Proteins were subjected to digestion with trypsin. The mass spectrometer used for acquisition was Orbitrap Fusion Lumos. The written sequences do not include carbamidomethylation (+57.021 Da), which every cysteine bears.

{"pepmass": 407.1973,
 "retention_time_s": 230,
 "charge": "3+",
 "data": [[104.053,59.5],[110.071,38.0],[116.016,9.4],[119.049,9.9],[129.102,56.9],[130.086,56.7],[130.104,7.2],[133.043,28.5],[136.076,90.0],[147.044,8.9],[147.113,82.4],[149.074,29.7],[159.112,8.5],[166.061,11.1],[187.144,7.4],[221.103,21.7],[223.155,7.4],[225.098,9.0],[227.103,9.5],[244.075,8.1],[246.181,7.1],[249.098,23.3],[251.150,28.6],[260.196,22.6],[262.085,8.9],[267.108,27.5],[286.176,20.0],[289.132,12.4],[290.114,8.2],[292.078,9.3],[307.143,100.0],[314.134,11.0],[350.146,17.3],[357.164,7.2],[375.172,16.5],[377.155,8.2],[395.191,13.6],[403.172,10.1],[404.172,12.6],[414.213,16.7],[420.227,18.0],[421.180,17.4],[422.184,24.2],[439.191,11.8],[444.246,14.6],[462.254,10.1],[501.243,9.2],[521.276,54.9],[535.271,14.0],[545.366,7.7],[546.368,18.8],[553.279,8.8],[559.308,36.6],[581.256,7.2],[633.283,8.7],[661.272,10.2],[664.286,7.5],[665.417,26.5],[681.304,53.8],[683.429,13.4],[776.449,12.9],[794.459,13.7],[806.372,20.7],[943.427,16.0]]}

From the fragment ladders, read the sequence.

In neutral form, the 3+ precursor at m/z 407.1973 has a mass of 1218.570 Da.

y series read C-terminus first; origin at water plus a proton (19.018):
y1 147.113: +128.095 = K
y2 246.181: +99.068 = V
y4 462.254: +216.073 = a gap that could be D + T, or E + S
y5 559.308: +97.054 = P
y7 806.372: +247.064 = a gap that could be C(+57.02) + S
y8 943.427: +137.055 = H
The last y ion falls 276.15 short of MH+, which corresponds to a gap that could be L/I + Y

Start at 1.007 (a proton) and follow the b series from the N-terminus:
b? 414.213: +413.206 = a gap, left open
b? 501.243: +87.030 = S
b? 661.272: +160.029 = C(+57.02)

Combined: <276.15>HSCP<216.073>VK. These steps give only the mass of each gap.

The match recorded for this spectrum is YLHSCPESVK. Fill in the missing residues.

276.15 = YL (calculated 276.147)
216.073 = ES (calculated 216.075)
Calculated mass 1218.570 Da; observed 1218.570 Da.

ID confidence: secure
Fragment matches: 136.076 imm Y | 147.113 y1 | 129.102 y1-H2O | 130.086 y1-NH3 | 110.071 imm H | 559.308 y5 | 133.043 imm C(cam) | 806.372 y7 | 414.213 b3 | 943.427 y8 | 444.246 y4-H2O | 314.134 internal-PES | 661.272 b5 | 462.254 y4 | 501.243 b4 | 633.283 a5 | 130.104 y1-H2O isotope | 246.181 y2